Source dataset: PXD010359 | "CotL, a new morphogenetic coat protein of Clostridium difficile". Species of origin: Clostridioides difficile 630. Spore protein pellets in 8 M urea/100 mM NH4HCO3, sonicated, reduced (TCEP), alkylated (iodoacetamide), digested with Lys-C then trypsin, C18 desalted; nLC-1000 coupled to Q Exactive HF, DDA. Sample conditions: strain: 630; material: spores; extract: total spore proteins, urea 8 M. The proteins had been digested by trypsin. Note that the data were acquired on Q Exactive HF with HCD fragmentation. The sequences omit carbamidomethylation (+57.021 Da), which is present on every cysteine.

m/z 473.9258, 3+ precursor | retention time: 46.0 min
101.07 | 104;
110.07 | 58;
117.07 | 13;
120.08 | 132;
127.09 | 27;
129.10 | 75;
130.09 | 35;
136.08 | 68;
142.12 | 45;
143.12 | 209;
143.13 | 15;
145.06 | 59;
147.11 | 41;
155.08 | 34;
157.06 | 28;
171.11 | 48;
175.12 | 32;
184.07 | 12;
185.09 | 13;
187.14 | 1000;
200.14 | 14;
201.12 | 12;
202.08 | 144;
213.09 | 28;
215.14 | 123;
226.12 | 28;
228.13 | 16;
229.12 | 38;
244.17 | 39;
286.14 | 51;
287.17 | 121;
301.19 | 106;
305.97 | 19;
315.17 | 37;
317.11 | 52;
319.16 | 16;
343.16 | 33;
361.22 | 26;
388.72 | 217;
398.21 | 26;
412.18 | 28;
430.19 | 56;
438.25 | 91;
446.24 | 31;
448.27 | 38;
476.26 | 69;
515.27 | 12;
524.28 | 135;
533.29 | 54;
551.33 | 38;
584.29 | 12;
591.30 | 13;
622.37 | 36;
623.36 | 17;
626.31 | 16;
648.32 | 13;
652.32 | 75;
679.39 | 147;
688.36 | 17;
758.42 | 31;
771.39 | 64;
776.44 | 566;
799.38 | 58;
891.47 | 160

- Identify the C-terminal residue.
  Lysine (K).

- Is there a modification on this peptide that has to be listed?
  No, none to report.

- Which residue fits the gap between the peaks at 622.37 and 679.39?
  They sit 57.02 apart, and that matches glycine (G) (residue mass 57.02).

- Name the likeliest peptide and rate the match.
  TLSGGIDPGALHGPK, probability 99%

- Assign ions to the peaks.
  [(110.07, "imm(H)"), (117.07, "internal SG-CO"), (127.09, "internal PG-CO"), (129.10, "y1-H2O"), (130.09, "y1-NH3"), (143.12, "internal GI-CO"), (145.06, "internal SG"), (147.11, "y1"), (155.08, "internal PG"), (171.11, "internal GI"), (184.07, "internal SGG-H2O"), (185.09, "internal DP-CO"), (187.14, "a2"), (201.12, "internal LS"), (202.08, "internal SGG"), (213.09, "internal DP"), (215.14, "b2"), (226.12, "internal PGA"), (228.13, "internal GGI"), (229.12, "internal ID"), (244.17, "y2"), (286.14, "internal GID"), (301.19, "y3"), (315.17, "internal LSGG"), (343.16, "internal GGID"), (388.72, "y8(2+)"), (398.21, "b5-H2O"), (438.25, "y4"), (446.24, "y9(2+)"), (476.26, "internal PGALH"), (533.29, "internal PGALHG"), (551.33, "y5"), (622.37, "y6"), (626.31, "b7-H2O"), (679.39, "y7"), (776.44, "y8"), (891.47, "y9")]

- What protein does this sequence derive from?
  Transcription termination factor Rho (rho, Q180Y6), residues 394 to 408.

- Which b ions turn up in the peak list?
  b2.